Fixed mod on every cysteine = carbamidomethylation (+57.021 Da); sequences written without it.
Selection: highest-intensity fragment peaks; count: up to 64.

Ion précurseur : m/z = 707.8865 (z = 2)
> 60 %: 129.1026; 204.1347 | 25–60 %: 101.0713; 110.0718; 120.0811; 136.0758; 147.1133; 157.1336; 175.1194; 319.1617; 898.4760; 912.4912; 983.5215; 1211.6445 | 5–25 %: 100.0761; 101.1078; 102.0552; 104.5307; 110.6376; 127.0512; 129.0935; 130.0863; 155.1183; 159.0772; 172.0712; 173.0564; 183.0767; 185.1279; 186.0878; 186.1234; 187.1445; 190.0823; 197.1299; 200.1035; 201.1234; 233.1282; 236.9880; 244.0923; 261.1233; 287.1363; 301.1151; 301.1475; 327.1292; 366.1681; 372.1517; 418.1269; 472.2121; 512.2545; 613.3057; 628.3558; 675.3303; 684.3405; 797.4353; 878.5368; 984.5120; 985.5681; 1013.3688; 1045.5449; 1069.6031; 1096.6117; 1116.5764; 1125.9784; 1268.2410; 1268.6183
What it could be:
1. GRVVNTLGDAIDGK | 0.90
Modified residues: none
Calculated mass: 1413.7576 Da
Error: +0.6 ppm
Backbone bonds with an ion: 6 of 13
Protein: ATP synthase subunit alpha (atpA, Q7WEM7)
Organism: Bordetella bronchiseptica
Precursor neutral mass: 1413.758 Da
Stretches of unproven order: G1-L7, G8-D9
Peak identities:
| m/z | ion |
|---|---|
| 101.1078 | imm(K) |
| 129.1026 | y1-H2O |
| 130.0863 | y1-NH3 |
| 147.1133 | y1 |
| 186.1234 | y2-H2O |
| 204.1347 | y2 |
| 244.0923 | int. GDA |
| 301.1475 | y3-H2O |
| 319.1617 | y3 |
| 675.3303 | y7 |
| 912.4912 | b9 |
| 983.5215 | b10 |
| 1096.6117 | b11 |
| 1211.6445 | b12 |
Apparently also in the isolation window: DGQAFTLATHAER (2+, m/z 708.85): b2 173.0564, y1 175.1194, b3 301.1151, b4 372.1517, y4 512.2545, y5 613.3057, y6 684.3405, y8 898.4760, y9 1045.5449, y10 1116.5764

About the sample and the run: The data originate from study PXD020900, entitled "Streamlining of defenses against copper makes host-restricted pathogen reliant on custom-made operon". The sample analysed here came from Bordetella bronchiseptica. Experimental condition: material: cells; medium: Stainer-Scholte medium. Proteins were digested with trypsin. Mass spectrometer used: Q Exactive.